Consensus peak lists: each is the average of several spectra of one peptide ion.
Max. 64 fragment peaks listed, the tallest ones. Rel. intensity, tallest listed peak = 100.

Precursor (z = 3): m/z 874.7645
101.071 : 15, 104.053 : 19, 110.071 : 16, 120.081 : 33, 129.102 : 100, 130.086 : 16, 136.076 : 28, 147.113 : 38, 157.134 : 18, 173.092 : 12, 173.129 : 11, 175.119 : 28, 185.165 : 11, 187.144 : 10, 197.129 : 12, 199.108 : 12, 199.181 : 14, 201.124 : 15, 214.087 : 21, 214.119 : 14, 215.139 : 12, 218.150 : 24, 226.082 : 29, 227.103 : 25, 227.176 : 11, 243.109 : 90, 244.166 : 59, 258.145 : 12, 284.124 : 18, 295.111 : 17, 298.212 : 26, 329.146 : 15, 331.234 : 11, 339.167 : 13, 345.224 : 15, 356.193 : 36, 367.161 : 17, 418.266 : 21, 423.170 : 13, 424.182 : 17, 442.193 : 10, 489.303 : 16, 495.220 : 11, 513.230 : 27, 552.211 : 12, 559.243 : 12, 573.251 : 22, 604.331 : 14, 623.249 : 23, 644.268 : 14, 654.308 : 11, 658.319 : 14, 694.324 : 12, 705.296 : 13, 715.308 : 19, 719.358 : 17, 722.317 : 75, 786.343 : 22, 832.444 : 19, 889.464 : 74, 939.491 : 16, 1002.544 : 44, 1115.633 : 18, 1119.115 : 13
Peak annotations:
147.11 y1 +K
218.15 y2 +A
331.23 y3 +I
418.27 y4 +S
489.30 y5 +A
604.33 y6 +D
719.36 y7 +D
832.44 y8 +L
889.46 y9 +G
1002.54 y10 +I
1115.63 y11 +I
295.11 b2 +FM[Oxidation]
423.17 b3 +Q
552.21 b4 +E
623.25 b5 +A
722.32 b6 +V
129.10 y1-H2O
130.09 y1-NH3
201.12 y2-NH3
559.24 b5-CH4SO
658.32 b6-CH4SO
705.30 b6-NH3
694.32 a6
284.12 internal-PEG
298.21 internal-AII
329.15 internal-QEA
442.19 internal-PEGTG
513.23 internal-PEGTGA
101.07 immonium Q
104.05 immonium M
120.08 immonium F
Top candidate: FM[Oxidation]QEAVPEGTGAMAAIIGLDDASIAK (confidence 0.99)
Mods: oxidation on M2
Monoisotopic mass: 2621.2717 Da
Bond coverage: 16 of 25
Stretches of unproven order: F1-M2, P7-A15

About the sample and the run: The sample was prepared from Escherichia coli. Method used for fragmentation: HCD.